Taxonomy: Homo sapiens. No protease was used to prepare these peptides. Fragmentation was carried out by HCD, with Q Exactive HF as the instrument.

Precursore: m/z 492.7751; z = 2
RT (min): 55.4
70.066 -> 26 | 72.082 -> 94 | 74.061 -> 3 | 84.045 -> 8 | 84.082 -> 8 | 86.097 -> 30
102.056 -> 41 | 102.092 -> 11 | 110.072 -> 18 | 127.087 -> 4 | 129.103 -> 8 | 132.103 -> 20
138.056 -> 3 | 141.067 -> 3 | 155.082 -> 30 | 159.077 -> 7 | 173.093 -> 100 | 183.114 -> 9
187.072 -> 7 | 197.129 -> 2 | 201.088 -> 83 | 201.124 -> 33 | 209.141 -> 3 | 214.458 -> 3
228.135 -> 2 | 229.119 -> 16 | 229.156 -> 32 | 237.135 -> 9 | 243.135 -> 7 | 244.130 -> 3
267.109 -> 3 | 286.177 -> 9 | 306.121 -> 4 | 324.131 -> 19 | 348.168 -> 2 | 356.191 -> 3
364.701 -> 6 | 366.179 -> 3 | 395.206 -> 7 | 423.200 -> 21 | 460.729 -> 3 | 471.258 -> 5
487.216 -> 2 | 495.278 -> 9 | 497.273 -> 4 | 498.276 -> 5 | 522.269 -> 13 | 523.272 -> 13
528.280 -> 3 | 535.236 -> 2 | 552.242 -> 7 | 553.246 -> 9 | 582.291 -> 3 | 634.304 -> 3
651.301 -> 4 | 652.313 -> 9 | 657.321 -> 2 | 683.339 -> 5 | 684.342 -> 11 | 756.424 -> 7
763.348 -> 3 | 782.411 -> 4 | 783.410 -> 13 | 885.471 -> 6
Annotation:
mz,ion
132.103,y1+
229.156,y2+
286.177,y3+
756.424,y7+
885.471,y8+
229.119,b2+
201.124,a2+
471.258,int(DKNI)
487.216,int(EDKN)
70.066,imm P
72.082,imm V
84.045,imm E-H2O
84.082,imm K-NH3
86.097,imm L/I
102.056,imm E
Peptide: VEDKNIGPL
Estimated confidence: 99%
PTMs: none | Mass error: +7.0 ppm | Share of listed intensity explained: 40% | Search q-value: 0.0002 | Species: Homo sapiens | Neutral mass: 983.536 Da